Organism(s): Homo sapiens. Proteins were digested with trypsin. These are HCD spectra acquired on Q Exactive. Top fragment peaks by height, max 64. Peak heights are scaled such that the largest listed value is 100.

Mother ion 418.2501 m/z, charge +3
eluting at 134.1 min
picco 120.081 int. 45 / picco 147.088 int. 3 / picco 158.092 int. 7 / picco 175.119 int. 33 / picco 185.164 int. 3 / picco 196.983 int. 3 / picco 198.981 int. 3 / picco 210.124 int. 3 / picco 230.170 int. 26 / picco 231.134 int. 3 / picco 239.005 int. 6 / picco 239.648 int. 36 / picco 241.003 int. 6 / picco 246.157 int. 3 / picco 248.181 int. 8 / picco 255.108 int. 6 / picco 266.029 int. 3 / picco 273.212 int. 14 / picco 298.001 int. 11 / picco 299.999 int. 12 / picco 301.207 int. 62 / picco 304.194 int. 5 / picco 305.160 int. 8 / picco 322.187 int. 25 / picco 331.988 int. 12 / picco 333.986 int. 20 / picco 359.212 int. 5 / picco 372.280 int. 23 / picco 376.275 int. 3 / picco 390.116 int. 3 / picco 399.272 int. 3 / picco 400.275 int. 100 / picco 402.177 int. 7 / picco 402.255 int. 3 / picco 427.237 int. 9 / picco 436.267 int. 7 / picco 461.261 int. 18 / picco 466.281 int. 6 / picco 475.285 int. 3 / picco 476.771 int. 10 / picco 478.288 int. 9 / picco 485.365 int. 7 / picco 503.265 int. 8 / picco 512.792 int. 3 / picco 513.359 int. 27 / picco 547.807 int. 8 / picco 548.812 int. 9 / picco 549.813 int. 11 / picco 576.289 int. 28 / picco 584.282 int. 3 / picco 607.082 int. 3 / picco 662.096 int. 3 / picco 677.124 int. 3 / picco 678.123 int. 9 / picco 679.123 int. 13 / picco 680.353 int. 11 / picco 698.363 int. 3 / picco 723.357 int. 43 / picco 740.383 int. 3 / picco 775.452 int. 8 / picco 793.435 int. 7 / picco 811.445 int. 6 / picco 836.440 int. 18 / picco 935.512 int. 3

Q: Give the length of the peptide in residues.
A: 8 residues.

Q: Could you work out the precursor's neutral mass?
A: Subtract 1.00728 from the m/z and multiply the result by 3: 1251.728 Da.

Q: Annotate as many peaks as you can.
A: y1 175.119, y2 322.187, y3 478.288, y3^2 239.648, y5 740.383, y6^2 427.237, y7^2 476.771, b1 301.207, b2 400.275, b3 513.359, b5 775.452, b6^2 466.281, y1-17 158.092, y2-17 305.160, y3-17 461.261, y3-17^2 231.134, y4-17 576.289, y5-17 723.357, y6-17 836.440, y7-17 935.512, a1 273.212, a2 372.280, a3 485.365, Imm-F 120.081, tag ion 230.170

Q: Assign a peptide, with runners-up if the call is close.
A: (+229.16)-AVIFDRFR
Match confidence: 99%

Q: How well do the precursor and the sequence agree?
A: The expected m/z is 418.2503, making the error -0.5 ppm.

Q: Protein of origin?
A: Prohibitin 1 (PHB1, P35232), residues 36 to 43.

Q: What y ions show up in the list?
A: y1, y2, y3, y5, y6 and y7.